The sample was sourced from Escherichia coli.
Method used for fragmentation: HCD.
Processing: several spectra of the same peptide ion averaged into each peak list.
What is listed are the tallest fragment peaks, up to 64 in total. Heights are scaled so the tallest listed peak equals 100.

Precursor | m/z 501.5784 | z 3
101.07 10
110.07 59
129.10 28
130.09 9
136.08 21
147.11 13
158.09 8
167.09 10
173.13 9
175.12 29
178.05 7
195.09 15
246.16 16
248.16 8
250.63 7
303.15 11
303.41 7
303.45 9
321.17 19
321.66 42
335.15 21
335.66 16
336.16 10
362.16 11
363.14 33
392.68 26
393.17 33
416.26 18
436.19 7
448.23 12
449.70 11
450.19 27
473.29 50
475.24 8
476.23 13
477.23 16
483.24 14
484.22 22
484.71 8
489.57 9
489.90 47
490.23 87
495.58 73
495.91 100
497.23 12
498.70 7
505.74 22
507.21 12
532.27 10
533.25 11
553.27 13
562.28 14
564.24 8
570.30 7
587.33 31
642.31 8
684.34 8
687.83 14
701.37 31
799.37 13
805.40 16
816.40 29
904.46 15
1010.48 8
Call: QGGHLGHDNNGGIAR
Match confidence: confident
Modified residues: none; Elemental formula: C60H95N25O21; Theoretical neutral mass: 1501.7134 Da; Explained intensity: 64%; Bond coverage: 11 of 14; Protein: Antigen 43 (flu, P39180); Protein's organism: Escherichia coli; Residues the ladder does not order: G2-H4, G12-I13
Explained peaks:
495.91 → prec-NH3+++
495.58 → prec-H2O+++
110.07 → imm H
473.29 → y5
393.17 → b8-NH3++
363.14 → b4-NH3
587.33 → y6
701.37 → y7
816.40 → y8
175.12 → y1
450.19 → b9-NH3++
392.68 → b8-H2O++
505.74 → y10++
416.26 → y4
477.23 → y9++
246.16 → y2
335.66 → b7-NH3++
195.09 → int. GH
687.83 → y14++
562.28 → y11++
476.23 → b5-NH3
553.27 → y11-H2O++
799.37 → y8-NH3
507.21 → b10-NH3++
497.23 → y10-NH3++
362.16 → b4-H2O
533.25 → b6-NH3
449.70 → b9-H2O++
532.27 → b6-H2O
101.07 → a1
167.09 → int. GH-CO
336.16 → b7-NH3++ 13C
564.24 → b12-NH3++
475.24 → b5-H2O
158.09 → a2
684.34 → y7-NH3
1010.48 → y10
570.30 → y6-NH3